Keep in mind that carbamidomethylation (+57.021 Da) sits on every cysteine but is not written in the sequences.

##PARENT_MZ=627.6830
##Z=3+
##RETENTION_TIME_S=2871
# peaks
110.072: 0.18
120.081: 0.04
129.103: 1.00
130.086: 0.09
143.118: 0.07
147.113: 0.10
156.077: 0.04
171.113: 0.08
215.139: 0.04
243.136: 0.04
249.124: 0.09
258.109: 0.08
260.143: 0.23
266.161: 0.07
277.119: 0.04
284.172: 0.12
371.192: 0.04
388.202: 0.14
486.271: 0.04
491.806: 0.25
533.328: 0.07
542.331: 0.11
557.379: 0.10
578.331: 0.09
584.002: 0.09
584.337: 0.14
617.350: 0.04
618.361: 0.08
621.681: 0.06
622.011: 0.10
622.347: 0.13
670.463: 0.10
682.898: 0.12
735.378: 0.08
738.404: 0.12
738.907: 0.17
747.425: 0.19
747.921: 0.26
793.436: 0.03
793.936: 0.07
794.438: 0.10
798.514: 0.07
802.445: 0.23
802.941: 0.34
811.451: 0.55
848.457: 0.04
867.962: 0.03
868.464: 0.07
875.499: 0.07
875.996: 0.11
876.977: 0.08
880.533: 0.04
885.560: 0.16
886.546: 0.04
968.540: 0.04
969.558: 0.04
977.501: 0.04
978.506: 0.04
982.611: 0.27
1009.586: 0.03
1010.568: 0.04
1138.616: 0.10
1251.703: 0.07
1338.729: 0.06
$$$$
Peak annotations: H immonium at 110.072, y1-H2O at 129.103, y1-NH3 at 130.086, y1 at 147.113, internal EI-CO at 215.139, internal EI at 243.136, internal QE at 258.109, b2 at 260.143, y2-H2O at 266.161, y2 at 284.172, internal QEI at 371.192, b3 at 388.202, y14³⁺ at 584.002, y14³⁺ iso1 at 584.337, y10-H2O²⁺ at 617.350, prec-H2O³⁺ at 621.681, prec-NH3³⁺ at 622.011, prec-NH3³⁺ iso1 at 622.347, y11²⁺ at 682.898, y12-H2O²⁺ at 738.404, y12-NH3²⁺ at 738.907, y12²⁺ at 747.425, y12²⁺ iso1 at 747.921, y13-H2O²⁺ at 802.445, y13-NH3²⁺ at 802.941, y13²⁺ at 811.451, b14²⁺ at 867.962, y14²⁺ at 875.499, y14²⁺ iso1 at 875.996, y7 at 880.533, y8 at 1009.586, y9 at 1138.616, y10 at 1251.703, b11-NH3 at 1338.729
Proposed sequence: MKQEILEEVVRELHK
Conf.: almost certain, 99%
Calculated mass: 1880.0190 Da; Precursor error: +4.4 ppm; Share of listed intensity explained: 68%; Backbone bonds with an ion: 10 of 14; From protein: Ena/VASP-like protein (EVL, Q9UI08); Location: 383-397; Taxon: Homo sapiens; Measured neutral mass: 1880.027 Da

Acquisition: organism=Homo sapiens. Digestion of the proteins employed trypsin. Fragmentation by HCD.